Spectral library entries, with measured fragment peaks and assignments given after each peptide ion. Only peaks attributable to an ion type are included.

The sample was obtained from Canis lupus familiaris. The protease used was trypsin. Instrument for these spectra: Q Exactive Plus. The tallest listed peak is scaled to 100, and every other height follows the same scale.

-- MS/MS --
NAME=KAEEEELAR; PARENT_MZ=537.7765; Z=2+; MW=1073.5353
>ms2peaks
84.081   100.0 <imm. K-NH3>
86.097   3.7 <imm. L/I>
101.108   9.1 <a1>
102.055   3.3 <imm. E>
112.087   2.5 <imm. R-NH3>
175.119   14.8 <y1>
183.113   5.2 <b2-NH3>
200.139   4.6 <b2>
246.156   3.3 <y2>
311.171   2.4 <b3-H2O>
329.181   1.9 <b3>
359.240   6.4 <y3>
388.135   1.8 <EEE internal>
488.283   5.7 <y4>
529.263   5.4 <p-NH3²⁺>
617.326   8.3 <y5>
746.368   11.5 <y6>
875.410   21.1 <y7>
946.447   36.9 <y8>
Match probability: 99%